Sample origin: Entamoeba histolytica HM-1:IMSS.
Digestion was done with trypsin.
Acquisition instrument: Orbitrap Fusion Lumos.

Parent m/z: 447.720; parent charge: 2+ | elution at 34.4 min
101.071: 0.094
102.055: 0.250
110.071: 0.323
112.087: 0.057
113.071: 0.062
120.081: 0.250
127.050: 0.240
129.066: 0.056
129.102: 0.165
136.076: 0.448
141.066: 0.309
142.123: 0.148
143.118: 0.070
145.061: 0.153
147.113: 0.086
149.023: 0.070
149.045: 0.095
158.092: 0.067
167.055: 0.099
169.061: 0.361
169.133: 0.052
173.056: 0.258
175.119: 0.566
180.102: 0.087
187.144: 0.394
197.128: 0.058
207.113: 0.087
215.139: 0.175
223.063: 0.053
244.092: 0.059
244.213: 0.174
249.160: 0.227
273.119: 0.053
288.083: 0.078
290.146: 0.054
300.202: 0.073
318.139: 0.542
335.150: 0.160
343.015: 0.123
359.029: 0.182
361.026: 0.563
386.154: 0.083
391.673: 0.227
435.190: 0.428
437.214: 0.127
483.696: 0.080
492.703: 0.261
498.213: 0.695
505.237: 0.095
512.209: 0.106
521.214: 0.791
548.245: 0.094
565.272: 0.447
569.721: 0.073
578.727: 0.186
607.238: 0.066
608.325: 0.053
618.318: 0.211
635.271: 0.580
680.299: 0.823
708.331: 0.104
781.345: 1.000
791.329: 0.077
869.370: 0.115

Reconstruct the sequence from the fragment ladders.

For precursor m/z 447.720 and charge 2+: neutral mass 893.425 Da.

We read the y series from the C-terminus, starting from water plus a proton (19.018):
y1 175.119: +156.101 = R
y2 290.146: +115.027 = D
y3 437.214: +147.068 = F
y4 565.272: +128.058 = Q
y5 680.299: +115.027 = D
y6 781.345: +101.046 = T
From: last y ion; to: whole peptide (MH+); difference: 113.09 = L/I

This spectrum was matched to ITDQFDR, which has a computed mass of 893.424 Da. Note that the steps do not separate L from I.

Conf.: very high, 99%
Fragment annotation:
781.345	y6
680.299	y5
175.119	y1
565.272	y4
187.144	a2
120.081	immonium F
215.139	b2
437.214	y3
101.071	immonium Q
548.245	y4-NH3
158.092	y1-NH3
197.128	b2-H2O
112.087	immonium R-NH3
290.146	y2
273.119	y2-NH3